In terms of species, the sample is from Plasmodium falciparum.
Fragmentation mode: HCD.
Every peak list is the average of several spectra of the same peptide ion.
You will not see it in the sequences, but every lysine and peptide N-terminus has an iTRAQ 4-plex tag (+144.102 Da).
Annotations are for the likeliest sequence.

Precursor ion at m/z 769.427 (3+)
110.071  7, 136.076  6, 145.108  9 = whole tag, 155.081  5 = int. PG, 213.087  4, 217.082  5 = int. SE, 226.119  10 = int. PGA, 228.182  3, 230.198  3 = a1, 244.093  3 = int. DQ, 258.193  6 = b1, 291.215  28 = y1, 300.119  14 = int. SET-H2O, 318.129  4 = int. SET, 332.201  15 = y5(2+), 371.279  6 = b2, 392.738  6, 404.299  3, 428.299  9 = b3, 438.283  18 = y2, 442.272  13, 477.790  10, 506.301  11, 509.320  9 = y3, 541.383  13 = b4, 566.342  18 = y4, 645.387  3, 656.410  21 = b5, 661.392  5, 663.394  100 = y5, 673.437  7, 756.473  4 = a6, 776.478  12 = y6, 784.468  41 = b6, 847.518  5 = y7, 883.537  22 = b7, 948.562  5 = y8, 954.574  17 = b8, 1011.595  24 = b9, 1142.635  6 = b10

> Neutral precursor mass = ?
2305.259 Da, which is the difference m/z − 1.00728 multiplied by 3.

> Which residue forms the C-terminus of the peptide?
K, that is, lysine.

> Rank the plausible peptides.
IIGLDQVAGMSETALPGAFK (99%)

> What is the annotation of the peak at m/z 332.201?
m/z 332.201, ion y5(2+), the last 5 residues (PGAFK), charge 2+.